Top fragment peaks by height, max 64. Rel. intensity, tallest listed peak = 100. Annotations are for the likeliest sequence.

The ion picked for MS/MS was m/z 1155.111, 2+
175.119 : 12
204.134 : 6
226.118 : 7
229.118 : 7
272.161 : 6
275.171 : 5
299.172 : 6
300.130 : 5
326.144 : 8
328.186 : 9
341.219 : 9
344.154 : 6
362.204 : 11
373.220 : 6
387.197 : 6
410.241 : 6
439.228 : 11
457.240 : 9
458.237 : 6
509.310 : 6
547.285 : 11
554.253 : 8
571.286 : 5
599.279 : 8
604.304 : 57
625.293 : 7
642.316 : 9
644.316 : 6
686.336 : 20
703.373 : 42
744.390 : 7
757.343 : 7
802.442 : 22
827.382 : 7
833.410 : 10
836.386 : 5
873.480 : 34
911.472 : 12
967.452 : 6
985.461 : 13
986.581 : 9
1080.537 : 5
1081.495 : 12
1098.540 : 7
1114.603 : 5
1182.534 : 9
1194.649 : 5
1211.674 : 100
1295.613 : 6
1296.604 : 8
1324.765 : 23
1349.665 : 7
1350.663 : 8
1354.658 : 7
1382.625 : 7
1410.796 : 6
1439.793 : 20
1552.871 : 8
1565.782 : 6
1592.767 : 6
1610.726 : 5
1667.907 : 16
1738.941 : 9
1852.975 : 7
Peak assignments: y2 = 204.134, y3 = 275.171, y4 = 362.204, y6 = 547.285, y7 = 604.304, y8 = 703.373, y9 = 802.442, y10 = 873.480, y13 = 1211.674, y14 = 1324.765, y15 = 1439.793, y16 = 1552.871, y17 = 1667.907, y18 = 1738.941, y19 = 1852.975, b3 = 272.161, b5 = 457.240, b6 = 571.286, b7 = 642.316, b8 = 757.343, b10 = 985.461, b11 = 1098.540, y8-NH3 = 686.336, y13-NH3 = 1194.649, b5-H2O = 439.228, b6-NH3 = 554.253, b7-NH3 = 625.293, b10-H2O = 967.452, b11-H2O = 1080.537, PQ internal = 226.118, DL internal = 229.118, IGQ internal = 299.172, GQN internal = 300.130, GQSA internal = 344.154, PQIA internal = 410.241, PQIAV internal = 509.310
Best candidate: SAIGQNADLDLPQIAVVGGQSAGK (99%)
Formula: C98H165N29O35 | Share of listed intensity explained: 71% | Bond coverage: 16 of 23 | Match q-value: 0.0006 | From protein: Dynamin-1 (Dnm1, P39053) | Residues: 21-44 | Taxon: Mus musculus | Stretches of unproven order: S1-I3, G4-Q5, P12-I14, G19-Q20, G23-K24

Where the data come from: The sample comes from Mus musculus. Sample conditions: genotype: wild type. Proteins were cut into peptides with trypsin. Spectra were recorded on Q Exactive Plus using HCD fragmentation.